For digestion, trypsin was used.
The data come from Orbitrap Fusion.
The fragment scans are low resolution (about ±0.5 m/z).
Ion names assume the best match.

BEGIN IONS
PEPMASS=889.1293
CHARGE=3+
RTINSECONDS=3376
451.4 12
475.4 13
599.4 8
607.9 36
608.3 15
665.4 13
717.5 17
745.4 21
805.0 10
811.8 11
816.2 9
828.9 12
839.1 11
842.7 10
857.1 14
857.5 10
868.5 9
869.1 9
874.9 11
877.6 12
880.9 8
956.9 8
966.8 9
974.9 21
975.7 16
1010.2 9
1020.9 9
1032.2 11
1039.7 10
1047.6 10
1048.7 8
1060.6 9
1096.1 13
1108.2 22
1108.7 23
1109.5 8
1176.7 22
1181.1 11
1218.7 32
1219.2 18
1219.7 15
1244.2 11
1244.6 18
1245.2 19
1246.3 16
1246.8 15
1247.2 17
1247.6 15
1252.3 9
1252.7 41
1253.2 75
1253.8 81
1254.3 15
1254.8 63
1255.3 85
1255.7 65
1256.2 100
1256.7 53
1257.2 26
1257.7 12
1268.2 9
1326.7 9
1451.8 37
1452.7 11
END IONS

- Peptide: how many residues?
  Residue count: 15.

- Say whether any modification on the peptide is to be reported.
  Yes, list a TMTpro tag on the N-terminus, carbamidomethylation on C9, carbamidomethylation on C11, a TMTpro tag on K14 and a TMTpro tag on K15.

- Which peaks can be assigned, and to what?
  [(451.4, "y(1)+ +K[TMTpro]"), (607.9, "y(5)++"), (665.4, "y(6)++ +D"), (745.4, "y(7)++ +C[Carbamidomethyl]"), (874.9, "y(9)++ +EE"), (974.9, "y(11)++ +SN"), (1039.7, "y(12)++ +E"), (1096.1, "y(13)++ +L"), (475.4, "b(2)+ +[TMTpro]-GI"), (717.5, "b(4)+ +LE"), (1047.6, "b(7)+ +SNE"), (1176.7, "b(8)+ +E"), (1451.8, "b(10)+ +C[Carbamidomethyl]D"), (1108.2, "b(14)++"), (1048.7, "b(7)+ isotope"), (1452.7, "b(10)+ isotope")]

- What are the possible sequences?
  - [TMTpro]-GILESNEEC[Carbamidomethyl]DC[Carbamidomethyl]GNK[TMTpro]K[TMTpro], 99%

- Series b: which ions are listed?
  b2, b4, b7, b8, b10 and b14.